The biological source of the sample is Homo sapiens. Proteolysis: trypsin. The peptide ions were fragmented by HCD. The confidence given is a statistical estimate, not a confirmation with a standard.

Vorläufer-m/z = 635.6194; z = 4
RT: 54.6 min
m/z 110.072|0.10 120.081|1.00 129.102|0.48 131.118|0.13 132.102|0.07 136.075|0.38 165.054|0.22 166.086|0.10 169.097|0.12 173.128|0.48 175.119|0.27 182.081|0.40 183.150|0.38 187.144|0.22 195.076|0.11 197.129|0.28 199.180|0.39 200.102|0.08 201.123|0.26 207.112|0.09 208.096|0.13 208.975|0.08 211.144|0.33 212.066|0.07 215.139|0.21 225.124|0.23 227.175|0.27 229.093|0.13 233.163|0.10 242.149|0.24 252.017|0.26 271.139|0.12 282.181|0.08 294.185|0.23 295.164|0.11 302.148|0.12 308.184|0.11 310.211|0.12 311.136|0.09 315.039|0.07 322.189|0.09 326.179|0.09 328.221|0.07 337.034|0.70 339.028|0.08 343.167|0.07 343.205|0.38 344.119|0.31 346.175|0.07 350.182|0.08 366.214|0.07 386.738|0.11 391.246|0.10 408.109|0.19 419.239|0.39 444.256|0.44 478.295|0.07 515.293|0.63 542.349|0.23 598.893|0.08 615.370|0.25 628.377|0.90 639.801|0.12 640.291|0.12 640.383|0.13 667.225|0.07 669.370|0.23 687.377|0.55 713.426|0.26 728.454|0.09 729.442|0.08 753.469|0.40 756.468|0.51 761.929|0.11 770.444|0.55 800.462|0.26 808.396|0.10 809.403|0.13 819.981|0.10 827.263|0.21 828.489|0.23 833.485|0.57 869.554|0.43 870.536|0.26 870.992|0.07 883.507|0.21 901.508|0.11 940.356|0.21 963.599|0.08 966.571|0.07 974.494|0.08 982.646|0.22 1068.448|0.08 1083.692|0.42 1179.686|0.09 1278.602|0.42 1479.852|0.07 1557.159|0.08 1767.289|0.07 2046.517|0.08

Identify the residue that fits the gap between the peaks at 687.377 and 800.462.
gap=113.085; residue=leucine or isoleucine (L/I); residue mass=113.084

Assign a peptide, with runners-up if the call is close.
* NPKFSILTVNNDITLLKLATPAR | 0.99

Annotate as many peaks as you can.
120.08 = F immonium; 175.12 = y1; 195.08 = b2-NH3; 322.19 = b3-H2O; 326.18 = y3-NH3; 328.22 = y9³⁺; 343.21 = y3; 344.12 = int. NND; 444.26 = y4; 515.29 = y5; 542.35 = y10²⁺; 598.89 = y11²⁺; 628.38 = y6; 669.37 = b6-H2O; 687.38 = b6; 713.43 = y13²⁺; 756.47 = y7; 761.93 = y14-NH3²⁺; 770.44 = y14²⁺; 800.46 = b7; 819.98 = y15²⁺; 869.55 = y8; 883.51 = b8-H2O; 901.51 = b8; 982.65 = y9; 1083.69 = y10

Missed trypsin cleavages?
2 missed: after K3 and K17.